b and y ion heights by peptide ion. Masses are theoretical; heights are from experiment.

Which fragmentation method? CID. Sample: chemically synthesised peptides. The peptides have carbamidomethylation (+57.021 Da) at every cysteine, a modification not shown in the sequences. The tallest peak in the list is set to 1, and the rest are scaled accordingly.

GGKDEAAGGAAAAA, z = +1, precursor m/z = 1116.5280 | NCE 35
<peaks>
(358.172; 0.020) = b4
(487.215; 0.020) = b5
(558.252; 0.030) = b6
(629.289; 0.170) = b7
(630.321; 0.040) = y9
(686.310; 0.030) = b8
(743.332; 0.090) = b9
(759.363; 0.030) = y10
(814.369; 0.440) = b10
(885.406; 0.430) = b11
(956.443; 0.790) = b12
(1002.485; 0.060) = y12
(1027.480; 1.000) = b13
</peaks>

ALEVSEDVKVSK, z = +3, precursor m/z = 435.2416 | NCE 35
<peaks>
(185.128; 0.110) = b2
(280.692; 0.020) = y5++
(314.171; 0.030) = b3
(402.727; 0.010) = y7++
(413.239; 0.020) = b4
(446.243; 0.070) = y8++
(495.777; 0.130) = y9++
(560.377; 1.000) = y5
(616.840; 0.020) = y11++
</peaks>

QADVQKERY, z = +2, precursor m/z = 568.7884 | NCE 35
<peaks>
(182.081; 0.143) = y1
(338.182; 0.143) = y2
(400.201; 0.143) = b7++
(411.727; 0.214) = y6++
(467.225; 0.500) = y3
(469.241; 0.500) = y7++
(478.251; 1.000) = b8++
(504.759; 0.143) = y8++
(542.257; 0.286) = b5
(595.320; 0.071) = y4
(723.378; 0.143) = y5
(822.447; 0.143) = y6
(937.474; 0.214) = y7
</peaks>

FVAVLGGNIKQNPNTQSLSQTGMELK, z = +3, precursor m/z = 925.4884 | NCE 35
<peaks>
(318.181; 0.060) = b3
(389.239; 0.080) = y3
(403.707; 0.010) = y7++
(417.250; 0.070) = b4
(500.303; 0.020) = b10++
(520.280; 0.040) = y4
(530.334; 0.120) = b5
(564.332; 0.020) = b11++
(577.301; 0.090) = y5
(587.355; 0.040) = b6
(621.354; 0.020) = b12++
(644.377; 0.010) = b7
(661.835; 0.020) = y12++
(669.880; 0.020) = b13++
(678.349; 0.110) = y6
(718.856; 0.040) = y13++
(726.902; 0.040) = b14++
(758.420; 0.170) = b8
(767.383; 0.340) = y14++
(777.425; 0.110) = b15++
(806.408; 0.090) = y7
(824.404; 0.110) = y15++
(841.455; 0.120) = b16++
(871.504; 0.140) = b9
(884.971; 0.090) = b17++
(888.433; 0.050) = y16++
(893.440; 0.470) = y8
(941.513; 0.040) = b18++
(952.481; 0.190) = y17++
(985.029; 0.060) = b19++
(999.599; 0.030) = b10
(1006.524; 0.110) = y9
(1009.023; 0.040) = y18++
(1049.058; 0.090) = b20++
(1066.044; 0.090) = y19++
(1093.556; 0.220) = y10
(1094.555; 0.340) = y20++
(1099.582; 0.060) = b21++
(1123.066; 1.000) = y21++
(1127.657; 0.080) = b11
(1179.608; 0.560) = y22++
(1193.613; 0.120) = b23++
(1221.614; 0.090) = y11
(1229.142; 0.120) = y23++
(1241.700; 0.250) = b12
(1264.661; 0.250) = y24++
(1314.676; 0.110) = b25++
(1322.662; 0.070) = y12
(1436.705; 0.020) = y13
(1452.796; 0.010) = b14
(1533.758; 0.030) = y14
(1553.844; 0.010) = b15
</peaks>

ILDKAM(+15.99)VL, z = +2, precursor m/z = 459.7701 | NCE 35
<peaks>
(132.102; 0.010) = y1
(227.175; 0.280) = b2
(231.170; 0.080) = y2
(342.202; 0.030) = b3
(344.689; 0.050) = b6++
(378.206; 0.010) = y3
(394.223; 0.330) = b7++
(403.228; 0.030) = y7++
(449.243; 0.010) = y4
(541.334; 0.010) = b5
(577.338; 0.040) = y5
(688.370; 0.170) = b6
(692.365; 1.000) = y6
(787.438; 0.250) = b7
(805.449; 0.120) = y7
</peaks>